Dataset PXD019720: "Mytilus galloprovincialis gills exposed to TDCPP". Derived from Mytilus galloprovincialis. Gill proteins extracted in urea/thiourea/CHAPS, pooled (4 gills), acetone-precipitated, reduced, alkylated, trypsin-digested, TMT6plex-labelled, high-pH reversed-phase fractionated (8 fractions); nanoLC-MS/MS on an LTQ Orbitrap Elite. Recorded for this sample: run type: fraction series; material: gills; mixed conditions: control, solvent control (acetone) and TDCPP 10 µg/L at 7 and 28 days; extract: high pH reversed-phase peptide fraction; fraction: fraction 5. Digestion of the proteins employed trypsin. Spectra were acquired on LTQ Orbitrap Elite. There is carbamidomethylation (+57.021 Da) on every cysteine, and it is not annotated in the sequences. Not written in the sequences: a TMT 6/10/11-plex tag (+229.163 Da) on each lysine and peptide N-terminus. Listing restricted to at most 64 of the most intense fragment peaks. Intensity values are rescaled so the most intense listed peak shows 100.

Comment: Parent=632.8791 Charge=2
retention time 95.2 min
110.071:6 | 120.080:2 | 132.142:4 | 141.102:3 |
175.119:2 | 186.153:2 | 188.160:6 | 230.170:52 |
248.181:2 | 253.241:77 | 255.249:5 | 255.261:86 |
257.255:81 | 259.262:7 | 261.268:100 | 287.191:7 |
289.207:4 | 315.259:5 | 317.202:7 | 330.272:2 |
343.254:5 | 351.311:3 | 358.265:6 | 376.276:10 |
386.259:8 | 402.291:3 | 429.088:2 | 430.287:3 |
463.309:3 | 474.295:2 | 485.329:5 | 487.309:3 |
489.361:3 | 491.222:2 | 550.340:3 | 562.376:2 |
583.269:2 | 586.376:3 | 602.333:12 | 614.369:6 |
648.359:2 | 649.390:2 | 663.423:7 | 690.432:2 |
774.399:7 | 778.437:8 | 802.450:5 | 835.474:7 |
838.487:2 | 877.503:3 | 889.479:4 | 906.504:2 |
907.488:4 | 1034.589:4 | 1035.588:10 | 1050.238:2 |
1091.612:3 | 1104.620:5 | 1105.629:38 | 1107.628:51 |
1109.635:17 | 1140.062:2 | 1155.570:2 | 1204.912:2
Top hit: SIGDLSSK
Chance of being right: 0.90
Also possible: -
Formula: C49[13C]8H99N11[15N]2O18; Calculated monoisotopic mass: 1263.7440 Da; Cleavages seen: 7 of 7; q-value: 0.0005; Protein: Docking protein 2 (MGAL_10B060029, A0A8B6GXX0); Measured neutral mass: 1263.744 Da
Matched peaks:
230.170  whole tag
289.207  a1
317.202  b1
358.265  y1-H2O
376.276  y1
402.291  a2
430.287  b2
463.309  y2
487.309  b3
550.340  y3
602.333  b4
663.423  y4
802.450  b6
835.474  y6
889.479  b7
Probable co-eluting peptide: GVVECLK/2 at m/z 631.88, with b2 386.259, b3 485.329, y2 489.361, b4 614.369, y3 649.390, b5 774.399, y4 778.437, y5 877.503